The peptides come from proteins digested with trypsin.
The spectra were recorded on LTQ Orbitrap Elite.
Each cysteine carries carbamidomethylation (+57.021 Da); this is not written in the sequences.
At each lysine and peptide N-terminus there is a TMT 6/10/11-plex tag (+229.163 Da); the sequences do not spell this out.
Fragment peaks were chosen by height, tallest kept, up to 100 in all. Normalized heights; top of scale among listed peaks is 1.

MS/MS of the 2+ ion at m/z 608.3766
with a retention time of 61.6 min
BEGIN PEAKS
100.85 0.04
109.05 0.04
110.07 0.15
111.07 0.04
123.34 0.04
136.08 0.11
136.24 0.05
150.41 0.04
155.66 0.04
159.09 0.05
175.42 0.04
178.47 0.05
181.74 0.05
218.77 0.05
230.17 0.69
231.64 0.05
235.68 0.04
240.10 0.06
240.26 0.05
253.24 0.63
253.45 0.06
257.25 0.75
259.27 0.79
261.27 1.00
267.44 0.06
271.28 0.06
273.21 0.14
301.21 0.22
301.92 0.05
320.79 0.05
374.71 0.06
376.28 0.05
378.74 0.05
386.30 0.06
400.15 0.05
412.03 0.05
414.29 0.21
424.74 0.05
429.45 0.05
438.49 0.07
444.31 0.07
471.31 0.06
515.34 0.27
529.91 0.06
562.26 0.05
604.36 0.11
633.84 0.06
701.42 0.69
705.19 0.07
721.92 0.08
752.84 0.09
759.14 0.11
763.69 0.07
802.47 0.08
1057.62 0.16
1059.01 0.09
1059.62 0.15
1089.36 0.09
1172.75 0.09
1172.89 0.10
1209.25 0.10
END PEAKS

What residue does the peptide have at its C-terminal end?
Lysine, i.e. K.

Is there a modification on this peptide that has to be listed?
None.

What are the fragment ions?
{"230.17": "whole tag", "273.21": "a1", "301.21": "b1", "376.28": "y1", "386.30": "a2", "414.29": "b2", "515.34": "b3", "604.36": "y3", "701.42": "y4", "802.47": "y5"}

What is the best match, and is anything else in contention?
1. ALTPNNK	very likely, 90%

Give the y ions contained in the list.
y1, y3, y4 and y5.

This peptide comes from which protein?
LisH domain-containing protein (MGAL_10B032743, A0A8B6G1G9), residues 820 to 826.

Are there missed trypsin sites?
Missed sites: 0.